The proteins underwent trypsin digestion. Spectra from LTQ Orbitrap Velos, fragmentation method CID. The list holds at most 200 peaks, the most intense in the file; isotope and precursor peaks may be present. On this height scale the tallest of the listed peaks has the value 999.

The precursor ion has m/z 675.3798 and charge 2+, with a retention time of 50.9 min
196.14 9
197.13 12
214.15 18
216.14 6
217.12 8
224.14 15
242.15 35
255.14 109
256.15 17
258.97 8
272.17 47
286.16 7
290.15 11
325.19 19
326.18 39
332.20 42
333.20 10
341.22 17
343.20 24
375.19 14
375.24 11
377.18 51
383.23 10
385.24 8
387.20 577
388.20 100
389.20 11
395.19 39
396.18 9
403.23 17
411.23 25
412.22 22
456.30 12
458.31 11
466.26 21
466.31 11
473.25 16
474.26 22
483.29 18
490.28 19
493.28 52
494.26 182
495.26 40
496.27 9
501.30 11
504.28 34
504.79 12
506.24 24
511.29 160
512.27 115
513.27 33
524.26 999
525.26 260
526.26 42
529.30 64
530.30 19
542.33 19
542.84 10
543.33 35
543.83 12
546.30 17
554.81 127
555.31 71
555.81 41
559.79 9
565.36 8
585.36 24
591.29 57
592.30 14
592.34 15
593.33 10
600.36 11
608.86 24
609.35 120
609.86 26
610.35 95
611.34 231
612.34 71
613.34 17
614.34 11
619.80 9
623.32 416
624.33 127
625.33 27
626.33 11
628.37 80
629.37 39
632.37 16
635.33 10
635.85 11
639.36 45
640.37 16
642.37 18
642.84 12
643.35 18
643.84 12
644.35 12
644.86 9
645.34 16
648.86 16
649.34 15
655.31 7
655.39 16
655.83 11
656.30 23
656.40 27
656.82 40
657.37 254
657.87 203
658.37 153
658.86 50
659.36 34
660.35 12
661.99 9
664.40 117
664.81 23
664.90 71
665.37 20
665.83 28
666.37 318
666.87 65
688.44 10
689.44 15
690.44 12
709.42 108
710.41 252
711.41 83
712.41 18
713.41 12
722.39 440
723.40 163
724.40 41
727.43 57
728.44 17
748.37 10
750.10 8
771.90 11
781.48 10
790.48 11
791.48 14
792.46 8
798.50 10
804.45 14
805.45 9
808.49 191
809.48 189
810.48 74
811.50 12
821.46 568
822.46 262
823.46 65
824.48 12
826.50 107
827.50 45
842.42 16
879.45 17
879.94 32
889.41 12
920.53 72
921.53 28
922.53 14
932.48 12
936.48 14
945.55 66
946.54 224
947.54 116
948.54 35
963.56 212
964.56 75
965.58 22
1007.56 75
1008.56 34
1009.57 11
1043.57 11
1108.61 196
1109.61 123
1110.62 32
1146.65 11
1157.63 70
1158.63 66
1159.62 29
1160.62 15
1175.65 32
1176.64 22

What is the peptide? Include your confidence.
QITSVVVVHPDR
Estimated confidence: 0.99
Alternatives: none found

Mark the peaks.
214.15 -> a2 | 224.14 -> b2-H2O | 242.15 -> b2 | 290.15 -> y2 | 325.19 -> b3-H2O | 343.20 -> b3 | 385.24 -> int. SVVV | 387.20 -> y3 | 388.20 -> y3 iso1 | 389.20 -> y3 iso2 | 411.23 -> y7++ | 412.22 -> b4-H2O | 501.30 -> a5 | 504.28 -> y9++ | 504.79 -> y9++ iso1 | 506.24 -> y4-H2O | 511.29 -> b5-H2O | 512.27 -> b5-NH3 | 513.27 -> b5-NH3 iso1 | 524.26 -> y4 | 525.26 -> y4 iso1 | 526.26 -> y4 iso2 | 529.30 -> b5 | 554.81 -> y10++ | 555.31 -> y10++ iso1 | 555.81 -> y10++ iso2 | 623.32 -> y5 | 624.33 -> y5 iso1 | 625.33 -> y5 iso2 | 626.33 -> y5 iso3 | 628.37 -> b6 | 629.37 -> b6 iso1 | 666.37 -> precursor-H2O++ | 666.87 -> precursor-H2O++ iso1 | 709.42 -> b7-H2O | 710.41 -> b7-NH3 | 711.41 -> b7-NH3 iso1 | 712.41 -> b7-NH3 iso2 | 713.41 -> b7-NH3 iso3 | 722.39 -> y6 | 723.40 -> y6 iso1 | 724.40 -> y6 iso2 | 727.43 -> b7 | 728.44 -> b7 iso1 | 808.49 -> b8-H2O | 809.48 -> b8-NH3 | 810.48 -> b8-NH3 iso1 | 821.46 -> y7 | 822.46 -> y7 iso1 | 823.46 -> y7 iso2 | 826.50 -> b8 | 827.50 -> b8 iso1 | 920.53 -> y8 | 921.53 -> y8 iso1 | 922.53 -> y8 iso2 | 945.55 -> b9-H2O | 946.54 -> b9-NH3 | 947.54 -> b9-NH3 iso1 | 948.54 -> b9-NH3 iso2 | 963.56 -> b9 | 964.56 -> b9 iso1 | 1007.56 -> y9 | 1008.56 -> y9 iso1 | 1009.57 -> y9 iso2 | 1108.61 -> y10 | 1109.61 -> y10 iso1 | 1110.62 -> y10 iso2 | 1157.63 -> b11-H2O | 1158.63 -> b11-H2O iso1 | 1159.62 -> b11-H2O iso2 | 1160.62 -> b11-H2O iso3 | 1175.65 -> b11 | 1176.64 -> b11 iso1